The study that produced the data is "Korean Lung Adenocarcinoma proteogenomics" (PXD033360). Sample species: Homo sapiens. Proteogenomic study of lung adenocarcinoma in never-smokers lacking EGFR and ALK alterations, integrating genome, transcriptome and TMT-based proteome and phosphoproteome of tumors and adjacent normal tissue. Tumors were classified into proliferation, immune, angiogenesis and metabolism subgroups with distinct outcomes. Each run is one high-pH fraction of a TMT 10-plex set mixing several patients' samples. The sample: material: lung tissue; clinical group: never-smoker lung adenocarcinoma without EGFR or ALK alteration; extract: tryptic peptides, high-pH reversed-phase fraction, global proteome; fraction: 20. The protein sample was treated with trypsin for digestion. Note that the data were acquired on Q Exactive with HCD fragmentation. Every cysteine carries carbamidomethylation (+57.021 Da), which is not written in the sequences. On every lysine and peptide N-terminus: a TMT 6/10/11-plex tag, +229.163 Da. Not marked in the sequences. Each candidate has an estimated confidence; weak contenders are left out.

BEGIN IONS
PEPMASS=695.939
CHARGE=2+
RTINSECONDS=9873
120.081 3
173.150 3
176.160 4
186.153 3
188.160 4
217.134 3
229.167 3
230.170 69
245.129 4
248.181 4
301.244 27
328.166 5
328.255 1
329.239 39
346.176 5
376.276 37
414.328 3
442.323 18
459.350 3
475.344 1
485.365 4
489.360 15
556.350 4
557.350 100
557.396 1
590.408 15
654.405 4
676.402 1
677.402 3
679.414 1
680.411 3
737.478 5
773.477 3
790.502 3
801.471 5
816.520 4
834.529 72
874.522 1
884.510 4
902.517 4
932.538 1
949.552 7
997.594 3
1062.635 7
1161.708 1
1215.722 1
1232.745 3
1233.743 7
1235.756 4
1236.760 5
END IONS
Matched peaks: 376.276 [y1 +K], 489.360 [y2 +I], 590.408 [y3 +T], 737.478 [y4 +F], 834.529 [y5 +P], 949.552 [y6 +D], 1062.635 [y7 +L], 329.239 [b1 +V], 442.323 [b2 +L], 557.350 [b3 +D], 654.405 [b4 +P], 801.471 [b5 +F], 902.517 [b6 +T], 816.520 [y5-H2O], 932.538 [y6-NH3], 884.510 [b6-H2O], 997.594 [b7-H2O], 301.244 [a1], 414.328 [a2], 773.477 [a5], 874.522 [a6], 217.134 [int. PF-CO], 245.129 [int. PF], 328.166 [int. PFT-H2O], 346.176 [int. PFT], 120.081 [Imm-F], 230.170 [cleaved tag]
Assignment: VLDPFTIK
ID confidence: near certain
Calculated mass: 1389.8637 Da
Share of listed intensity explained: 87%
Cleavages seen: 7 of 7
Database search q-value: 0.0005
Observed mass: 1389.863 Da
Stretches of unproven order: none